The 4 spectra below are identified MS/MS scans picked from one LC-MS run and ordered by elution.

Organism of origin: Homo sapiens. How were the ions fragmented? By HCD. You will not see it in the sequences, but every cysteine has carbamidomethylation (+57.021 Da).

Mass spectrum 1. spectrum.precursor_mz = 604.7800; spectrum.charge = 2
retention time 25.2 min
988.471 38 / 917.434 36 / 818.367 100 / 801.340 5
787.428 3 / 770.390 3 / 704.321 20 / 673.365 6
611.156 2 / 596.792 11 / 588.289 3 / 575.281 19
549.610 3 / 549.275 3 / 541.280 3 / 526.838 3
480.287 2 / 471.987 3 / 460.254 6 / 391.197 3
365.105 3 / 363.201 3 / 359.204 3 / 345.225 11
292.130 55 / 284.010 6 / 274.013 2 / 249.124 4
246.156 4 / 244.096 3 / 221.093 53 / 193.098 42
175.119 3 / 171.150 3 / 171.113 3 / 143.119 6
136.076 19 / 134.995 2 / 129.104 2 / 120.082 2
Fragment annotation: 175.119: y1+ +R, 246.156: y2+ +A, 345.225: y3+ +V, 460.254: y4+ +D, 575.281: y5+ +D, 704.321: y6+ +E, 818.367: y7+ +N, 917.434: y8+ +V, 988.471: y9+ +A, 221.093: b2+ +GY, 292.130: b3+ +A, 391.197: b4+ +V, 801.340: y7-NH3+, 193.098: a2+, 363.201: a4+, 143.119: int AV-CO, 171.113: int AV, 136.076: Y immonium
Likeliest peptide: GYAVNEDDVAR, very strong, 99%

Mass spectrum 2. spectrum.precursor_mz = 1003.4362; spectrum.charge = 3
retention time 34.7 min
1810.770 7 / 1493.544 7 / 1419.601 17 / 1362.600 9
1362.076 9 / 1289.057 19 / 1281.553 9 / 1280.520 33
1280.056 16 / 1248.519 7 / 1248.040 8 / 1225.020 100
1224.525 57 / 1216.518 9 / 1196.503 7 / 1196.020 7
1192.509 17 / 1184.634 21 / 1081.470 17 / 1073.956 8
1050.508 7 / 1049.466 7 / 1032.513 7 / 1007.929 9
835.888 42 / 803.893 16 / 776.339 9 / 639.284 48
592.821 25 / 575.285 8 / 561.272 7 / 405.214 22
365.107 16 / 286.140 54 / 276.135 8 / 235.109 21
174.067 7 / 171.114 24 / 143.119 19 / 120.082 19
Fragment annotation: 639.284: y5+, 776.339: y6+ +H, 835.888: y14++, 1007.929: y17++ +DND, 1081.470: y18++ +F, 1196.020: y20++ +ND, 1224.525: y21++ +G, 1362.076: y23++ +FQ, 1419.601: y24++ +D, 171.114: b2+ +VA, 286.140: b3+ +D, 561.272: b5+ +FQ, 575.285: y5-CH4SO+, 803.893: y14-CH4SO++, 1280.056: y22-NH3++, 1225.020: b22-H2O++, 1289.057: b23-H2O++, 1362.600: b24-H2O++, 143.119: a2+, 276.135: int FQ, 120.082: F immonium
Likeliest peptide: VADFQGNDFDNDPNRGNQVEHPQM[+15.9949]TF, strong, 90%

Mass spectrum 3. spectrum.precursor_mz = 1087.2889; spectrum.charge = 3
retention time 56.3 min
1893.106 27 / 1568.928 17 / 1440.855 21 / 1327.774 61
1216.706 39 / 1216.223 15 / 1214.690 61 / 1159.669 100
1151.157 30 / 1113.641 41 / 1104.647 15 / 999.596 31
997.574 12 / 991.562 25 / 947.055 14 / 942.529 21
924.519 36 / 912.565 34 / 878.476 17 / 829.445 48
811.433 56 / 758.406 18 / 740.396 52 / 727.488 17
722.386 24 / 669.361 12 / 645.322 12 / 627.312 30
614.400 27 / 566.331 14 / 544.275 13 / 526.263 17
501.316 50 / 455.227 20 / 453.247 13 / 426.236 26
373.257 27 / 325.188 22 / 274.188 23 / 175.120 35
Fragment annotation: 175.120: y1+ +R, 274.188: y2+ +V, 373.257: y3+ +V, 501.316: y4+ +Q, 614.400: y5+ +L, 727.488: y6+ +L, 912.565: y8+ +GQ, 999.596: y9+ +S, 1113.641: y10+ +N, 1214.690: y11+ +T, 1327.774: y12+ +L, 1440.855: y13+ +I, 1568.928: y14+ +Q, 1893.106: y17+ +PVQ, 947.055: y17++, 997.574: y18++ +T, 1159.669: y22++, 544.275: b7+, 645.322: b8+ +T, 758.406: b9+ +L, 829.445: b10+ +A, 942.529: b11+ +L, 1151.157: y22-NH3++, 455.227: b6-H2O+, 526.263: b7-H2O+, 627.312: b8-H2O+, 740.396: b9-H2O+, 811.433: b10-H2O+, 924.519: b11-H2O+, 325.188: int PVQ, 426.236: int TPVQ, 453.247: int PVQQ, 566.331: int PVQQI
Likeliest peptide: SAAATAATLALPAGVTPVQQILTNSGQLLQVVR, very strong, 99%

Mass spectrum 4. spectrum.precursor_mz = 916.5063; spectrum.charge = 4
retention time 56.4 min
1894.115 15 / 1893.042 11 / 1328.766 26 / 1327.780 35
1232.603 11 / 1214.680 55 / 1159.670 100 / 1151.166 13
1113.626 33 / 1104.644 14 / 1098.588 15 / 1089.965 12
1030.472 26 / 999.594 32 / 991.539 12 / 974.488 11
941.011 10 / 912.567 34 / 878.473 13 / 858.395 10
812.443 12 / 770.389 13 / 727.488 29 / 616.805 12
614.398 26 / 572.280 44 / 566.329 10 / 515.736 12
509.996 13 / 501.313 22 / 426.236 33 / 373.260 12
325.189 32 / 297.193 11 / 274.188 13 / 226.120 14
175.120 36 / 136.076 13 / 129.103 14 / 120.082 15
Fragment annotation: 175.120: y1+ +R, 274.188: y2+ +V, 373.260: y3+ +V, 501.313: y4+ +Q, 614.398: y5+ +L, 727.488: y6+ +L, 912.567: y8+ +GQ, 999.594: y9+ +S, 1113.626: y10+ +N, 1214.680: y11+ +T, 1327.780: y12+ +L, 1159.670: y22++, 1232.603: b14+, 1151.166: y22-NH3++, 858.395: b10-H2O+, 1030.472: b12-H2O+, 226.120: int PAG, 325.189: int PVQ, 426.236: int TPVQ, 566.329: int PVQQI
Likeliest peptide: ASNMSAAATAATLALPAGVTPVQQILTNSGQLLQVVR, strong, 90%